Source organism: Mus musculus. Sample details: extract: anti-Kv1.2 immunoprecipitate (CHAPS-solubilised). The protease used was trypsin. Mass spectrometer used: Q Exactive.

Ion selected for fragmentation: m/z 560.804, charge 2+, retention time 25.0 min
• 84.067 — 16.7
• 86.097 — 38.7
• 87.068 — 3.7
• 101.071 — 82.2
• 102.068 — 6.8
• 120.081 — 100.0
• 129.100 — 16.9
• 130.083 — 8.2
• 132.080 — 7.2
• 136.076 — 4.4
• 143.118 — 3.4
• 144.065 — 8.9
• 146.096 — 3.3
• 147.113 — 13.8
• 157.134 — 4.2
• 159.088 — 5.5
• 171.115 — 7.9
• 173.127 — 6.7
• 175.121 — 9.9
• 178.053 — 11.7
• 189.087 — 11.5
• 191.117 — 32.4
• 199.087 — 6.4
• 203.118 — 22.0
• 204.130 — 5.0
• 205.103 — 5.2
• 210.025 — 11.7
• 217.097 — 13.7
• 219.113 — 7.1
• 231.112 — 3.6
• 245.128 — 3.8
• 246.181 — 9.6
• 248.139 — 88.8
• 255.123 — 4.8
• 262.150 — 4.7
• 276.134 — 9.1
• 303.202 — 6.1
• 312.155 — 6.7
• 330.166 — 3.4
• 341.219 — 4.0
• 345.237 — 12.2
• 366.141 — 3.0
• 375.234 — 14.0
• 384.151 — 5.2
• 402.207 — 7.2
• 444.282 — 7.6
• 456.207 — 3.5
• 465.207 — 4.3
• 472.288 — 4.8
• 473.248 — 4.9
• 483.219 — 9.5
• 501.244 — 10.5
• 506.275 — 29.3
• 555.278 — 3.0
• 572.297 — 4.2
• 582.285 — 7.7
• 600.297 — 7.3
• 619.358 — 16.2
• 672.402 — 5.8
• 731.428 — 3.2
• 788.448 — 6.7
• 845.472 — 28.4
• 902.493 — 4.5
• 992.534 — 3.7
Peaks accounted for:
147.11: y1 +K
246.18: y2 +V
731.43: y6
788.45: y7 +G
845.47: y8 +G
902.49: y9 +G
219.11: b2 +AF
276.13: b3 +G
191.12: a2
248.14: a3
120.08: imm(F)
Peptide matches:
  AFGGGTE[Carbamidomethyl]VVVK (less likely, 35%)
  AFGGGTEVVVKG (less likely, 25%)
Observed mass: 1119.593 Da